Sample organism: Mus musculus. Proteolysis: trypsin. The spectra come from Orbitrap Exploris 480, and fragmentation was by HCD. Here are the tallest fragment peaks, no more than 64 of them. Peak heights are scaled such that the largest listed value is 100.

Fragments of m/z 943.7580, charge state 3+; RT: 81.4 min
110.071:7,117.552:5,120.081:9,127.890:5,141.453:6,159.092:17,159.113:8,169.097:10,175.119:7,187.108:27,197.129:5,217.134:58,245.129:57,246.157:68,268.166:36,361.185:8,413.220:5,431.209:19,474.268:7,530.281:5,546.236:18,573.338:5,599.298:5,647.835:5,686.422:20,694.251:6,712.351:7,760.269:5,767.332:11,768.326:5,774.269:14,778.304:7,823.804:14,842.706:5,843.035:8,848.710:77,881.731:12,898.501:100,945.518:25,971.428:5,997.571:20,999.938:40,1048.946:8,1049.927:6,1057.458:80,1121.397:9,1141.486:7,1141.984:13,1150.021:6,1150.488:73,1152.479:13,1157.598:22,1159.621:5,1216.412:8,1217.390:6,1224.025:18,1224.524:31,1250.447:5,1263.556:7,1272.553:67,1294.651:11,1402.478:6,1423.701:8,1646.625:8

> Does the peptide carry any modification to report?
Yes, the peptide carries deamidation on N7, carbamidomethylation on C9 and carbamidomethylation on C15.

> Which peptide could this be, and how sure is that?
VSVPFWN[Deamidated]GC[Carbamidomethyl]NEDEHC[Carbamidomethyl]VPDLVLDAR
Match probability: 99%

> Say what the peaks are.
898.501	y8
1057.458	y18++
1150.488	y19++
246.157	y2
1272.553	y21++
217.134	internal-PF-CO
245.129	internal-PF
999.938	y17++
268.166	b3-H2O
1224.524	y20++ 13C
187.108	b2
1157.598	y10
997.571	y9
686.422	y6
431.209	internal-PFW
1224.025	y20++
546.236	internal-PFWN[Deamidated]
159.092	imm W
1141.984	y19-NH3++
881.731	y22+++
1294.651	y11
169.097	b2-H2O
120.081	imm F
1048.946	y18-NH3++
1423.701	y12
159.113	a2
361.185	y3
712.351	y12++
110.071	imm H
474.268	y4
1141.486	y19-H2O++
175.119	y1
1263.556	y21-H2O++
647.835	y11++
573.338	y5
971.428	y16++
197.129	internal-VP
530.281	internal-VPFW